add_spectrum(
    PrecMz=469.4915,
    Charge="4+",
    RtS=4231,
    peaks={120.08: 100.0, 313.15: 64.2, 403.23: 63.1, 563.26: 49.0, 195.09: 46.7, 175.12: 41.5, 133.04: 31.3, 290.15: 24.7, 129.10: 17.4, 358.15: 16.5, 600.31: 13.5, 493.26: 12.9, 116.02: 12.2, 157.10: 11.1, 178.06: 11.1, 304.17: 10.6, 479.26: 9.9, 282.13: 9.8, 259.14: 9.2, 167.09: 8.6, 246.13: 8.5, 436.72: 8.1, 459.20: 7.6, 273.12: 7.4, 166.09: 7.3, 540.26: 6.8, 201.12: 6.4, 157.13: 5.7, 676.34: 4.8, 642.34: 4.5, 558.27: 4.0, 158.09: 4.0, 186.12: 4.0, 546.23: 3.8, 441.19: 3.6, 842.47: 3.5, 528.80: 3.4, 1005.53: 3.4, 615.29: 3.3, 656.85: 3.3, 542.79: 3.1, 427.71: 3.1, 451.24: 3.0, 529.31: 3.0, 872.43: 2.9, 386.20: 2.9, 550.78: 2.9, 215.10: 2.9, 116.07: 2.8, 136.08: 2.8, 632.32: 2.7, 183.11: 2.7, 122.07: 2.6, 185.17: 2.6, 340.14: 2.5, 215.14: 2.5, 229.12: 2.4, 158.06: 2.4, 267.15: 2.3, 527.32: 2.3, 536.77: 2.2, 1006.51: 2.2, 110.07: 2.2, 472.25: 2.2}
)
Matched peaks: 175.12 y1, 290.15 y2, 403.23 y3, 563.26 y4, 282.13 y4(2+), 676.34 y5, 195.09 b2, 358.15 b3, 459.20 b4, 558.27 b5, 615.29 b6, 872.43 b8, 436.72 b8(2+), 493.26 b9(2+), 542.79 b10(2+), 600.31 b11(2+), 656.85 b12(2+), 158.09 y1-NH3, 273.12 y2-NH3, 386.20 y3-NH3, 546.23 y4-NH3, 340.14 b3-H2O, 441.19 b4-H2O, 540.26 b5-H2O, 427.71 b8-H2O(2+), 167.09 a2, 129.10 int. VG-CO, 157.10 int. VG, 183.11 int. TV-H2O, 186.12 int. GK, 201.12 int. TV, 215.10 int. VD, 229.12 int. DL, 110.07 immonium H, 133.04 immonium C(cam), 136.08 immonium Y
Proposed sequence: GHYTVGKEIVDLC(cam)LDR
Confidence: very strong, 99%
Lower-ranked matches: none
PTMs: carbamidomethylation on C13
Chemical formula: C81H131N23O26S
Mass error: +0.7 ppm
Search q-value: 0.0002

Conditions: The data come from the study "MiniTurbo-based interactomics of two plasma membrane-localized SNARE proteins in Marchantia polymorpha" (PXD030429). The sample under study is from Marchantia polymorpha. Proteolysis was carried out with trypsin. The spectra come from Q Exactive, and fragmentation was by HCD.